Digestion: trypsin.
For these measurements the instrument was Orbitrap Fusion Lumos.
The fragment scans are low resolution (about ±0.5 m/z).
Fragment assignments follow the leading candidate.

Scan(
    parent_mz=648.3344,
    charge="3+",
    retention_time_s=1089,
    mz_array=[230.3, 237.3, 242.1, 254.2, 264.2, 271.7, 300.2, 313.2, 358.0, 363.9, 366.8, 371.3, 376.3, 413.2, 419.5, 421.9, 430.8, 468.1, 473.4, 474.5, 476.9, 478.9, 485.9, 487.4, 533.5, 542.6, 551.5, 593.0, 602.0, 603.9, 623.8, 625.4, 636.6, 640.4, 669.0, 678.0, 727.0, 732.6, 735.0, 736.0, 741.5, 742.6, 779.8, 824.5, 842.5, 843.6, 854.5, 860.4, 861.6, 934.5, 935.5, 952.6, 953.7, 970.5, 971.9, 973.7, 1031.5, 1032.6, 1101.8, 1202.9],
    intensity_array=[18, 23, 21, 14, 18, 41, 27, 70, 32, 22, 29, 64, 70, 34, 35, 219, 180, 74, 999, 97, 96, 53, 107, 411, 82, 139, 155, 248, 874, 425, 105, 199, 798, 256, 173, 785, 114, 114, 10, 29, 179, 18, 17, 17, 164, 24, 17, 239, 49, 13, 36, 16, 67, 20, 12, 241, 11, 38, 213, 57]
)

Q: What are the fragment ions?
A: 376.3 = y1 | 473.4 = y2 | 237.3 = y2++ | 640.4 = y3 | 741.5 = y4 | 371.3 = y4++ | 842.5 = y5 | 970.5 = y6 | 485.9 = y6++ | 732.6 = b5 | 860.4 = b6 | 430.8 = b6++ | 973.7 = b7 | 487.4 = b7++ | 1101.8 = b8 | 551.5 = b8++ | 1202.9 = b9 | 602.0 = b9++ | 271.7 = y3-H3PO4++ | 476.9 = y6-H2O++ | 533.5 = y7-H2O++ | 593.0 = b9-H2O++ | 727.0 = b11-H2O++ | 421.9 = y5++ or b6-H2O++ | 474.5 = y2 13C | 742.6 = y4 13C | 843.6 = y5 13C | 861.6 = b6 13C

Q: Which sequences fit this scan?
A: [+229.1629]-EGSTQQLQTTS[+79.9663]PK[+229.1629], firm, 99%

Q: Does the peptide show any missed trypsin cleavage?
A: Missed sites: 0.

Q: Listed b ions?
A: b5, b6, b7, b8 and b9.

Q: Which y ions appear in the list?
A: y1, y2, y3, y4, y5 and y6.

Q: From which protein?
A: RNA-binding protein 26 (RBM26, Q5T8P6), residues 606 to 618.